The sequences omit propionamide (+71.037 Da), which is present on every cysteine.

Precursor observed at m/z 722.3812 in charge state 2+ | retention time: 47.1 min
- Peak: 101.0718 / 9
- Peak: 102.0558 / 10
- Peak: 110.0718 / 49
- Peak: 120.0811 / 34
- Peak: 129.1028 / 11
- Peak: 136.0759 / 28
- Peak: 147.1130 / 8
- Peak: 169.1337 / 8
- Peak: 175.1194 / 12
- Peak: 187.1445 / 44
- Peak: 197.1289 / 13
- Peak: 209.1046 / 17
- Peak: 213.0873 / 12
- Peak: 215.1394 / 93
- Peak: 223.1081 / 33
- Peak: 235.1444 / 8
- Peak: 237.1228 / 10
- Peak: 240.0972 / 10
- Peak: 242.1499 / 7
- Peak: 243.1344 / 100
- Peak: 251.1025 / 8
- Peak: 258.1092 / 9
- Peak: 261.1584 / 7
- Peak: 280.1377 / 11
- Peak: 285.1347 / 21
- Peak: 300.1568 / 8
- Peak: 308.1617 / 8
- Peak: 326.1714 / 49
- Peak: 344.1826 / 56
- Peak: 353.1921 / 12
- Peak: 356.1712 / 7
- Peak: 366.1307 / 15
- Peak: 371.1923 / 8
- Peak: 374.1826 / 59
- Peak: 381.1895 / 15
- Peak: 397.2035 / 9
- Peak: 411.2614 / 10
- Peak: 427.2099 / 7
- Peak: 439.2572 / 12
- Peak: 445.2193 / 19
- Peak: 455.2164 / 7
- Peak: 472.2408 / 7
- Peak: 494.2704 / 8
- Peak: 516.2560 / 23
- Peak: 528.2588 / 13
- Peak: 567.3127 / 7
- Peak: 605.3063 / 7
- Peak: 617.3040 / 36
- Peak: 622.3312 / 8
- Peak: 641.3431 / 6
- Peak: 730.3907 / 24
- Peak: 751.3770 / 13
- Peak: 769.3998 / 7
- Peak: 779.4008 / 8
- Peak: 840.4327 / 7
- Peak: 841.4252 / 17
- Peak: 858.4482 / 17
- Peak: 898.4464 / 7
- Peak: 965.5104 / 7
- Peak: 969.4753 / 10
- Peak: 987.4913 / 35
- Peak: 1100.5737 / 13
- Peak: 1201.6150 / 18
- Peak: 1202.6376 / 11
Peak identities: 237.1228: y2, 374.1826: y3, 445.2193: y4, 516.2560: y5, 617.3040: y6, 730.3907: y7, 858.4482: y8, 987.4913: y9, 1100.5737: y10, 1201.6150: y11, 243.1344: b2, 344.1826: b3, 356.1712: y3-H2O, 427.2099: y4-H2O, 840.4327: y8-H2O, 841.4252: y8-NH3, 969.4753: y9-H2O, 326.1714: b3-H2O, 439.2572: b4-H2O, 215.1394: a2, 209.1046: AH internal, 240.0972: EQ-H2O internal, 242.1499: QL internal, 258.1092: EQ internal, 285.1347: HF internal, 371.1923: LEQ internal, 381.1895: TAAH internal, 472.2408: TLEQ internal, 101.0718: imm Q, 102.0558: imm E, 110.0718: imm H, 120.0811: imm F
Leading candidate: LETLEQLTAAHFA - 99%
Chemical formula: C65H102N16O21 | Intensity explained: 68% | Bonds covered: 10 of 12 | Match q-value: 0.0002 | Precursor neutral mass: 1442.748 Da

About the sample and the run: Digestion: trypsin. The instrument was Q Exactive.